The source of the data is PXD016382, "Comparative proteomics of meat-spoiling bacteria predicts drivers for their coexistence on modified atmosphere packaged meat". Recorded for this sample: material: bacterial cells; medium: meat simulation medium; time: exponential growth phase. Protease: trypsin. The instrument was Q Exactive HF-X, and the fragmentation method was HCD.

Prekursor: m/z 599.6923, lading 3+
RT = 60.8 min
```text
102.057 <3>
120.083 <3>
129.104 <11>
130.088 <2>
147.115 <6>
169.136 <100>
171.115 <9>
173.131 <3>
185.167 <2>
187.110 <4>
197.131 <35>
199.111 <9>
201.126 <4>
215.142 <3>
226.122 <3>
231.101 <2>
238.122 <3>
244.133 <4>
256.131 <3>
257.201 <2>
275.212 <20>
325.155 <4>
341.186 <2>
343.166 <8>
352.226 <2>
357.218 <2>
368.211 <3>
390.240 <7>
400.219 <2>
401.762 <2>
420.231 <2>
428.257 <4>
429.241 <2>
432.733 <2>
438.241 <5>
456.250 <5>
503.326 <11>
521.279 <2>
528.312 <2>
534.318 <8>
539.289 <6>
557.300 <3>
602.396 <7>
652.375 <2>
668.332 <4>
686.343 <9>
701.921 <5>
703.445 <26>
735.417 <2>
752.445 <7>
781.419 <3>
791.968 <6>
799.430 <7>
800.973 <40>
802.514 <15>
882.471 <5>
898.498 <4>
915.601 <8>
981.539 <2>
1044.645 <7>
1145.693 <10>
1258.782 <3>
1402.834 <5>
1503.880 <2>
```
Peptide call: PVPTGSLTELVTVLDKK [99%]
Modifications: none
Elemental formula: C81H141N19O26
Calculated mass: 1796.0295 Da
Precursor error: +14.2 ppm
Bond coverage: 14 of 16
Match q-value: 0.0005
Residues the ladder does not order: P1-V2, G5-S6
Explained peaks:
102.057	imm. E
129.104	y1-H2O
130.088	y1-NH3
147.115	y1
169.136	a2
171.115	internal PT-CO
173.131	internal SL-CO
187.110	y3-NH3++
197.131	b2
199.111	internal PT
201.126	internal SL
215.142	internal LT
231.101	internal TE
238.122	internal PTG-H2O
244.133	internal DK
256.131	internal PTG
257.201	y2-H2O
275.212	y2
343.166	internal PTGS
352.226	y6++
357.218	internal LDK
390.240	y3
401.762	y7++
429.241	internal TVLD
456.250	internal PTGSL
503.326	y4
521.279	b6-H2O
534.318	y15+++
539.289	b6
557.300	internal PTGSLT
602.396	y5
652.375	b7
701.921	y13++
703.445	y6
735.417	b8-H2O
752.445	y14++
791.968	y15-H2O++
800.973	y15++
802.514	y7
882.471	b9
915.601	y8
1044.645	y9
1145.693	y10
1258.782	y11
1402.834	y13
1503.880	y14